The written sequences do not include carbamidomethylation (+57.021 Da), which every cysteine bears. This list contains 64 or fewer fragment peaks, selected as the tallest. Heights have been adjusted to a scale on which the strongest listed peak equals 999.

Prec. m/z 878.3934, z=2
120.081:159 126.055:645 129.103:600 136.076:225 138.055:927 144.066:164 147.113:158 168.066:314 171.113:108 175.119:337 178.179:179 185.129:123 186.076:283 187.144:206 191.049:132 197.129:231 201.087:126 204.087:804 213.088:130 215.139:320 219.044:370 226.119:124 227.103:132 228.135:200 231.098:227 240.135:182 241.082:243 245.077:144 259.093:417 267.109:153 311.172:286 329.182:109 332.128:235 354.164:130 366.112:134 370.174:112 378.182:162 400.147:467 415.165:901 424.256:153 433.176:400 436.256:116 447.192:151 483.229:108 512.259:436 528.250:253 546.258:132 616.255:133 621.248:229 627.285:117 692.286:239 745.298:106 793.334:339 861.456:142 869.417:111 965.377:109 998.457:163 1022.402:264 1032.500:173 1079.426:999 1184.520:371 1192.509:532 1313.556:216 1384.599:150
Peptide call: EELAEGEEEIDHAER
ID confidence: very strong, 99%
Chemical formula: C71H110N20O32 | Monoisotopic mass: 1754.7595 Da | Cleavages seen: 9 of 14 | Observed mass: 1754.772 Da | Specificity: one end was not made by the enzyme
Ions assigned:
y1 175.119
a2 231.098
b2-H2O 241.082
b2 259.093
b3-H2O 354.164
y4 512.259
y5 627.285
y7 869.417
y8 998.457
y10 1184.520
y11 1313.556
y12 1384.599

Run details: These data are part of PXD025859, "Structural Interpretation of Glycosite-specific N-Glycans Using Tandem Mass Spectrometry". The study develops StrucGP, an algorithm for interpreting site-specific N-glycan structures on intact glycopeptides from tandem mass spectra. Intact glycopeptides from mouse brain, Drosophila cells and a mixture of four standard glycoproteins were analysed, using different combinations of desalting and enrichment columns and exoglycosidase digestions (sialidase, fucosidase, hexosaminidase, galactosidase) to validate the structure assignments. Recorded for this sample: organism: Mus musculus; material: brain; treatment: sialidase. Digestion enzyme: trypsin. Tandem mass spectra were obtained on Orbitrap Fusion Lumos by means of HCD fragmentation.